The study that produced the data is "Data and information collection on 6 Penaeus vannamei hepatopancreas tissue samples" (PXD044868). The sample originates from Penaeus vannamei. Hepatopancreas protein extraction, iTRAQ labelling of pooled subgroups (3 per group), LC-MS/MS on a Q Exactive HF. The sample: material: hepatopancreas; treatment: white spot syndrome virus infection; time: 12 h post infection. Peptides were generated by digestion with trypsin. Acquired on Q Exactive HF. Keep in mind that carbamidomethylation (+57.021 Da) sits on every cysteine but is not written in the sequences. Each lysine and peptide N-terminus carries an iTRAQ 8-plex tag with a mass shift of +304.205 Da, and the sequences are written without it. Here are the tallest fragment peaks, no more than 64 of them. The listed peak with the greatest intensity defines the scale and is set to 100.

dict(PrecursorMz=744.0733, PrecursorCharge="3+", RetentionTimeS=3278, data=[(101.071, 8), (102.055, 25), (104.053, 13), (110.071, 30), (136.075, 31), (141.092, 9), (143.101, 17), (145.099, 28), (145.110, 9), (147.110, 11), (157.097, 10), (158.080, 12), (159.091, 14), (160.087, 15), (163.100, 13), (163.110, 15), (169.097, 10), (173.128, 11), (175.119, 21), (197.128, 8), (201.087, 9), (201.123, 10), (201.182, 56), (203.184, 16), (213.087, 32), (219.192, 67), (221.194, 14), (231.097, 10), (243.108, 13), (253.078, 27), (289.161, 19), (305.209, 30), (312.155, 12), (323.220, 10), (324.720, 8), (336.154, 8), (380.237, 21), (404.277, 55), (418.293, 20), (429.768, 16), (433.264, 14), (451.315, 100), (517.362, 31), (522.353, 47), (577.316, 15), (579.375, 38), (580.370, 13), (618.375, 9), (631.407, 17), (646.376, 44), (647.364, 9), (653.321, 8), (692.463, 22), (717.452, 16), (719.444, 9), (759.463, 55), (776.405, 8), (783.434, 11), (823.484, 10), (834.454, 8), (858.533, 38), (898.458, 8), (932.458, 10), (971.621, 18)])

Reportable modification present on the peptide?
Yes, list oxidation on M12.

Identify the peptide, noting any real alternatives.
VINQVLTEMDGM[Oxidation]GAK
Confidence in the match: 99%
Could also be: -

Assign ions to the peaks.
immonium Q 101.071; immonium E 102.055; immonium M 104.053; intact tag 305.209; b1 404.277; y1 451.315; b2 517.362; y2 522.353; y3 579.375; b3 631.407; b4 759.463; y5 783.434; y6-64 834.454; b5 858.533; y6 898.458; b6 971.621

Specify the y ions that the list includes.
y1, y2, y3, y5 and y6.

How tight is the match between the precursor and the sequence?
Calculated m/z 744.0726 implies an error of +1.0 ppm.

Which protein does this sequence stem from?
vesicle-fusing ATPase (C7M84_002897, A0A423TPP0), residues 595 to 609.

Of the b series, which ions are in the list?
b1, b2, b3, b4, b5 and b6.